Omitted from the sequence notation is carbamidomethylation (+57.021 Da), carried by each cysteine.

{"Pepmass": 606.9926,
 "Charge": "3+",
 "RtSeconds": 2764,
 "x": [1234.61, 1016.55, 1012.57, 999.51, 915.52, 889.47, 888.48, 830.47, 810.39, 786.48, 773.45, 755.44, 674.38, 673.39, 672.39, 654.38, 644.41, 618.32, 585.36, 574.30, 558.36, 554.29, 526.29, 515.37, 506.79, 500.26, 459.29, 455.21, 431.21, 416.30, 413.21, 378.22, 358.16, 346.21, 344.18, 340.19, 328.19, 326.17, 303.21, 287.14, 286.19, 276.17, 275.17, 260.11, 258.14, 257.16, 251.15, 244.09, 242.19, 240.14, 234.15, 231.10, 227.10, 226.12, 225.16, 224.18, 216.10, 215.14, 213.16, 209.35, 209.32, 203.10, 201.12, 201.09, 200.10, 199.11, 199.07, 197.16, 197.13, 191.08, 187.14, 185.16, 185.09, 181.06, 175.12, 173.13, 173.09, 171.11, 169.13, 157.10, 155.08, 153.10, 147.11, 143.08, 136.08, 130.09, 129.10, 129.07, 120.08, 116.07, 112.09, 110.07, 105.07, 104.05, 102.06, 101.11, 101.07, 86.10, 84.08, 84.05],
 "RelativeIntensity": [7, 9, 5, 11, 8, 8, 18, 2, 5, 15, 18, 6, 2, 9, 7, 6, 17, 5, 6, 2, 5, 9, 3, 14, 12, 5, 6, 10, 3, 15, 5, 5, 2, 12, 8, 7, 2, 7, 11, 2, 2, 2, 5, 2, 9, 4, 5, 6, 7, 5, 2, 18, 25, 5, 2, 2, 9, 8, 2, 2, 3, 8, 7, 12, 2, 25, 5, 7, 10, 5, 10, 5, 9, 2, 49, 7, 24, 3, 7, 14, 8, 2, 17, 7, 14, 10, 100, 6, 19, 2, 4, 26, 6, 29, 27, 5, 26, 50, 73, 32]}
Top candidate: KLTELSMQDEEVIKR 99%
Modifications: none; Elemental formula: C77H135N21O27S; Cleavages seen: 11 of 14; From protein: Mitochondrial import inner membrane translocase subunit (TIMM10, A0ABI7ZAG0); Observed mass: 1817.956 Da; Order not fixed by the main ion series: K1-L2, T3-L5
Ions assigned: 84.05 = E-H2O immonium, 84.08 = K-NH3 immonium, 86.10 = L/I immonium, 101.07 = Q immonium, 101.11 = a1, 102.06 = E immonium, 104.05 = M immonium, 112.09 = R-NH3 immonium, 175.12 = y1, 224.18 = b2-H2O, 225.16 = b2-NH3, 242.19 = b2, 286.19 = y2-NH3, 303.21 = y2, 326.17 = internal LTE-H2O, 328.19 = b6-NH3^2, 344.18 = internal LTE, 358.16 = internal EEV, 378.22 = y6-H2O^2, 416.30 = y3, 431.21 = internal TELS, 500.26 = y8-NH3^2, 515.37 = y4, 574.30 = y9^2, 585.36 = b5, 644.41 = y5, 654.38 = b6-H2O, 672.39 = b6, 755.44 = y6-H2O, 773.45 = y6, 888.48 = y7, 999.51 = y8-NH3, 1016.55 = y8, 1234.61 = y10
Further peaks fit a co-eluting peptide: AEPELDVIAQK/2 at m/z 606.83, with 147.11 = y1, 201.09 = b2, 275.17 = y2, 346.21 = y3, 459.29 = y4, 558.36 = y5, 673.39 = y6, 786.48 = y7, 915.52 = y8, 1012.57 = y9

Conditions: The sample originates from Felis catus. Sample details: material: brain tissue; health: healthy. Proteins were digested with trypsin. The measurements used Q Exactive HF as the mass spectrometer and HCD for fragmentation.